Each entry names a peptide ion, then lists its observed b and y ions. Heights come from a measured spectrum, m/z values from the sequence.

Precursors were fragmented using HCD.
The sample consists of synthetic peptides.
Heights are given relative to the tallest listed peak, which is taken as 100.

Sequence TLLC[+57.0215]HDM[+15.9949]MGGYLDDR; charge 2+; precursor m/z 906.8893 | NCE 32
1523.6327/5 (b13);
1485.5555/8 (y12);
1325.5249/10 (y11);
1295.5217/5 (b11);
1188.4659/22 (y10);
1132.4584/4 (b10);
1075.4369/5 (b9);
1073.4391/13 (y9);
926.4036/25 (y8);
887.3750/7 (b7);
856.3655/4 (y14++);
799.8234/30 (y13++);
795.3632/41 (y7);
743.2814/29 (y12++);
740.3396/20 (b6);
738.3417/11 (y6);
663.2661/33 (y11++);
625.3126/9 (b5);
518.2569/14 (y4);
488.2537/4 (b4);
405.1729/23 (y3);
328.2231/18 (b3);
290.1459/100 (y2);
215.1390/71 (b2);
175.1190/44 (y1)

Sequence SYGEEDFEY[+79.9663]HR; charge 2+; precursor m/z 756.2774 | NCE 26
1261.4521/36 (y9);
1204.4307/4 (y8);
1075.3881/24 (y7);
946.3455/33 (y6);
831.3185/30 (y5);
712.7614/19 (y10++);
684.2501/16 (y4);
681.2362/7 (b6);
631.2297/100 (y9++);
602.7190/4 (y8++);
566.2093/2 (b5);
555.2075/16 (y3);
538.1977/9 (y7++);
473.6764/3 (y6++);
437.1667/9 (b4);
312.1779/7 (y2);
308.1241/7 (b3);
251.1026/18 (b2);
175.1190/15 (y1)

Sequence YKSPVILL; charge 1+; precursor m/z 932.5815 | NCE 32
801.4869/78 (b7);
688.4028/100 (b6);
641.4232/28 (y6);
575.3188/50 (b5);
554.3912/98 (y5);
379.1976/38 (b3);
358.2700/25 (y3);
292.1656/59 (b2);
245.1860/15 (y2)

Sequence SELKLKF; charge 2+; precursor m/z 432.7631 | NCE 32
777.4869/5 (y6);
699.4399/4 (b6);
648.4443/60 (y5);
571.3450/24 (b5);
535.3602/41 (y4);
458.2609/10 (b4);
407.2653/33 (y3);
389.2471/5 (y6++);
330.1660/16 (b3);
324.7258/12 (y5++);
294.1812/57 (y2);
217.0819/100 (b2);
166.0863/76 (y1)